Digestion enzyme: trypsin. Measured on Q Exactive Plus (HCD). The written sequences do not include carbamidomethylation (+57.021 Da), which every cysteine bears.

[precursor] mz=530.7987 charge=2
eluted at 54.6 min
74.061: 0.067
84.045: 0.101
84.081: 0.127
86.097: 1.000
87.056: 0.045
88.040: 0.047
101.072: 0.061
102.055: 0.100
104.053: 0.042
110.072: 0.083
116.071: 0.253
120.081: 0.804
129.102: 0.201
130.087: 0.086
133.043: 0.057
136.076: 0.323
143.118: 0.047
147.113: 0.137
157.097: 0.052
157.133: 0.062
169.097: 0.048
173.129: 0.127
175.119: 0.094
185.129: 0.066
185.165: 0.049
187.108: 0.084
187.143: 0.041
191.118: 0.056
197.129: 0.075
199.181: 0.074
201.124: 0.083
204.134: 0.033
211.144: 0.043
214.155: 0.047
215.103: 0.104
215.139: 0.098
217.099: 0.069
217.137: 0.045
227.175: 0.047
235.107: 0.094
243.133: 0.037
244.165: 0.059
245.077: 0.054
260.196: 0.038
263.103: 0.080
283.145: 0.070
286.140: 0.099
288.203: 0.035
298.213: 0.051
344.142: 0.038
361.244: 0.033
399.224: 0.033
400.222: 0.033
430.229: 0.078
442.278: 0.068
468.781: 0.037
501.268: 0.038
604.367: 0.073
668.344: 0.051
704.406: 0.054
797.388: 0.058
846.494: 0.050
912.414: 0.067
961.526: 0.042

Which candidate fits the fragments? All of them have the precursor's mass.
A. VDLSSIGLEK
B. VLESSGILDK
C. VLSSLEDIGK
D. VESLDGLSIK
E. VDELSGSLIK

VDELSGSLIK, candidate E. The matched b and y ions number 4 for A, 2 for B, 3 for C, 3 for D and 7 for E.

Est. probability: 0.99
Peak identities: imm. L/I at 86.097, y1-H2O at 129.102, y1 at 147.113, imm. K-NH3 at 84.081, b2 at 215.103, imm. E-H2O at 84.045, imm. E at 102.055, y1-NH3 at 130.087, a2 at 187.108, y6 at 604.367, y8 at 846.494, imm. D at 88.040, y9 at 961.526, y2 at 260.196, b3 at 344.142